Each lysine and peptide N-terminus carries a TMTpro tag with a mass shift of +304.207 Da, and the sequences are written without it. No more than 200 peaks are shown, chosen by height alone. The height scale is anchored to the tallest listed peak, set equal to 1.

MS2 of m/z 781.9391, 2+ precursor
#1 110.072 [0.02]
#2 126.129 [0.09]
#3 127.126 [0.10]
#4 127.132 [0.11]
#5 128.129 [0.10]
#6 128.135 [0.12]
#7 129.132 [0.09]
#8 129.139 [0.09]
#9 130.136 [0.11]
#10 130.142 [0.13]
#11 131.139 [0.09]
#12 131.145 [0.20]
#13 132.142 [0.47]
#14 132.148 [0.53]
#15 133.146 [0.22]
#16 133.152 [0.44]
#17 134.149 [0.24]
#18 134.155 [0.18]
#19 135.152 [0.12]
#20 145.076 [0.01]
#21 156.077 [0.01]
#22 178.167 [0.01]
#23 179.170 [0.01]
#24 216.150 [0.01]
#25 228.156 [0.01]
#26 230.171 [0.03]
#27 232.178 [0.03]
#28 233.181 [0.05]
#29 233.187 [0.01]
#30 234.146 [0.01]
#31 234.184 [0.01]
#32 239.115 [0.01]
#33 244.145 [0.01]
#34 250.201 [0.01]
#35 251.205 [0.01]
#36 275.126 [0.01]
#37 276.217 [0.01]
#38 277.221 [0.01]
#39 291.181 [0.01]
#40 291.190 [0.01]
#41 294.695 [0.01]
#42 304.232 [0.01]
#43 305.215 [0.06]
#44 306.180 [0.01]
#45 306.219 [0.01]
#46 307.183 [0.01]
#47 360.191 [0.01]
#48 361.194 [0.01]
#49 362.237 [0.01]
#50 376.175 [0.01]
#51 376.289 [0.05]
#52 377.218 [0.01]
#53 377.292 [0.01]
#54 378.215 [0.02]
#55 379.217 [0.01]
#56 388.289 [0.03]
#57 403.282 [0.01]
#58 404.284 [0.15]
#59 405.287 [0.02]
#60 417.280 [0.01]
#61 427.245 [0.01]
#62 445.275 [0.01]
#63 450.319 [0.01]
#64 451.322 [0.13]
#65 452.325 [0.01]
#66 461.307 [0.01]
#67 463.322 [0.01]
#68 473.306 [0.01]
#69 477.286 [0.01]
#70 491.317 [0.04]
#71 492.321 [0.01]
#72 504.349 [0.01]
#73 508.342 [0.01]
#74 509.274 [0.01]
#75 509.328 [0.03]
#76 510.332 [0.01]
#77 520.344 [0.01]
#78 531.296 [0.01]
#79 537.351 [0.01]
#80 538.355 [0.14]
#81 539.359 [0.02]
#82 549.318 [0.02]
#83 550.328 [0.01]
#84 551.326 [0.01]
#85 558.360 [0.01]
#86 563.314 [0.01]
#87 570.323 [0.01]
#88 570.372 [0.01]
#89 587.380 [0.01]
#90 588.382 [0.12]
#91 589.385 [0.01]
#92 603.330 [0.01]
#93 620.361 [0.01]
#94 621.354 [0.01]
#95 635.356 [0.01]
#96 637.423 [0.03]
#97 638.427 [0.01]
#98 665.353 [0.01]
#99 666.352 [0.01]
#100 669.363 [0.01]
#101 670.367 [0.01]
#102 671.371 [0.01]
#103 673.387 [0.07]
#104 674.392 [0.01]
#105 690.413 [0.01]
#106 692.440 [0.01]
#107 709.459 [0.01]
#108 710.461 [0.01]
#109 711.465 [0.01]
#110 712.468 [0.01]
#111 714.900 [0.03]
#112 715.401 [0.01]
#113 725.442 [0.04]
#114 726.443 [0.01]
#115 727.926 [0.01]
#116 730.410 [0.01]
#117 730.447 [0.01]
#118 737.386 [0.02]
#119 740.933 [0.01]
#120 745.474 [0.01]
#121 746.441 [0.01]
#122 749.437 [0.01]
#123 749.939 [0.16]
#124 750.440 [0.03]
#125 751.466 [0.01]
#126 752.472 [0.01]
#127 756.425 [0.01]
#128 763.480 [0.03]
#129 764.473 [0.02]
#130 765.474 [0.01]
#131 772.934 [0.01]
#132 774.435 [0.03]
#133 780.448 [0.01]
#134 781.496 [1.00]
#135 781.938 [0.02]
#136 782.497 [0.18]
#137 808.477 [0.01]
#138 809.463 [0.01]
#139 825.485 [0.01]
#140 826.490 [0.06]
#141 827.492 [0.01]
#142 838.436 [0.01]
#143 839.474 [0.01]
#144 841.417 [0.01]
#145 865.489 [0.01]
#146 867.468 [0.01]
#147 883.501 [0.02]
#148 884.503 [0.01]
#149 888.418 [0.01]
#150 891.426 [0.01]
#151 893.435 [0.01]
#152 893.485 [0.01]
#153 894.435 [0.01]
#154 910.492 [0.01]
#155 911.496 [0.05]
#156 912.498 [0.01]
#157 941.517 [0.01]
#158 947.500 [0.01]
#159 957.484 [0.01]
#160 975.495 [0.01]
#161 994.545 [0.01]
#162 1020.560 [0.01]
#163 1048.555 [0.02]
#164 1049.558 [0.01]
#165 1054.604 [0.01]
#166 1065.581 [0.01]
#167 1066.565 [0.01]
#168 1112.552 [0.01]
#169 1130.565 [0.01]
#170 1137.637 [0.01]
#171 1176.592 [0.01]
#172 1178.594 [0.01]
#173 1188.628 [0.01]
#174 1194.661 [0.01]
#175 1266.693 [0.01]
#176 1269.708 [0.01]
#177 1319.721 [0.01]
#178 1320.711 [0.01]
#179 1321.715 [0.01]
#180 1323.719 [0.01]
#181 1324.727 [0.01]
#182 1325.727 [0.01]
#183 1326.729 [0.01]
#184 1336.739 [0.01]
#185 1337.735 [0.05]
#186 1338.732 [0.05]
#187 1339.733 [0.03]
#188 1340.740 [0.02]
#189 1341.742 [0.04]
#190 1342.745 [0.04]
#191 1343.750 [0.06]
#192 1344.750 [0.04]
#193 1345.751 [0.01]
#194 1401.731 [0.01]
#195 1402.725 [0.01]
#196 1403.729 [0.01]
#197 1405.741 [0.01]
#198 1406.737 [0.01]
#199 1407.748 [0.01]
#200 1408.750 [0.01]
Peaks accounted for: y1 (451.322), y2 (588.382), y3 (725.442), y4 (826.490), y5 (941.517), y6 (1054.604), b1 (362.237), b2 (509.274), b4 (737.386), b5 (838.436), b6 (975.495), b7 (1112.552), y2-H2O (570.372), y4-H2O (808.477), y4-NH3 (809.463), y7-CH4SO (1137.637), b2-CH4SO (445.275), b3-CH4SO (558.360), b4-CH4SO (673.387), b5-CH4SO (774.435), b6-CH4SO (911.496), b6-H2O (957.484), b7-CH4SO (1048.555), a6 (947.500), precursor-CH4SO(2+) (749.939), precursor-H2O(2+) (772.934), precursor(2+) (781.938), int THH (376.175), immonium H (110.072), tag ion (305.215), reporter (126.129), reporter (127.126), reporter (127.132), reporter (128.129), reporter (128.135), reporter (129.132), reporter (129.139), reporter (130.136), reporter (130.142), reporter (131.139), reporter (131.145), reporter (132.142), reporter (132.148), reporter (133.146), reporter (133.152), reporter (134.149), reporter (134.155), reporter (135.152), tag ion 13C (306.219), y1 13C (452.325), y2 13C (589.385), b4-CH4SO 13C (674.392), y3 13C (726.443), precursor-CH4SO(2+) 13C (750.440), y4 13C (827.492), b6-CH4SO 13C (912.498), b7-CH4SO 13C (1049.558)
Candidates: {"GM[Oxidation]LDTHHK": "very high, 99%"}
Mods: oxidation on M2; Share of listed intensity explained: 61%; Backbone bonds with an ion: 7 of 7; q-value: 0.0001; Source protein: Eukaryotic translation initiation factor 5 (Eif5, P59325); Protein positions: 129-136; Order not fixed by the main ion series: none

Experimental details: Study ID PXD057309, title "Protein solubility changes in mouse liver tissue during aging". The origin of the sample is Mus musculus. Liver fractions run on short gels, in-gel trypsin digestion, TMT 18-plex labelling, pooled, basic pH reverse-phase offline fractionation, nano C18 acidic LC-MS/MS (90 min) in data-dependent HCD mode. Sample conditions: run type: fraction series; material: liver; fraction: 48. Proteins were digested with trypsin. The spectra come from Orbitrap Exploris 480, and fragmentation was by HCD.